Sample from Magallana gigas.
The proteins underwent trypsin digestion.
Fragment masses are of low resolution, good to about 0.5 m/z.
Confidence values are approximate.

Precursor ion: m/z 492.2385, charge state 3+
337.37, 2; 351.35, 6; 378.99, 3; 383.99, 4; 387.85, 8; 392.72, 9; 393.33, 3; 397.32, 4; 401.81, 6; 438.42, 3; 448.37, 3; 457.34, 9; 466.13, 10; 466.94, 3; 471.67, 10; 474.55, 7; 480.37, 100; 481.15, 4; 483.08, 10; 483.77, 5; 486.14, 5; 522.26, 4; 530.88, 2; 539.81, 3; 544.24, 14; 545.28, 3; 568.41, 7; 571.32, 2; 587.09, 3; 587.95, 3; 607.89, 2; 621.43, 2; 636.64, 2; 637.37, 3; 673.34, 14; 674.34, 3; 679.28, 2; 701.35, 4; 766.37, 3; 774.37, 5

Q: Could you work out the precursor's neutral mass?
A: 1473.694 Da, found by subtracting 1.00728 from the m/z and multiplying the difference by 3.

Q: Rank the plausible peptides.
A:
* NKIEDTTEFYSK (confident)

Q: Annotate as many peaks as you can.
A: 544.24 (y4), 673.34 (y5), 774.37 (y6), 387.85 (y6(2+)), 701.35 (b6), 466.13 (b8(2+)), 539.81 (b9(2+)), 392.72 (b7-18(2+)), 457.34 (b8-18(2+) or a4), 545.28 (y4+i), 674.34 (y5+i)

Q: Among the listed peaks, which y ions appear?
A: y4, y5 and y6.

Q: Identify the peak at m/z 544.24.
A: Peak m/z 544.24 -> y4: the last 4 residues (FYSK), charge 1+.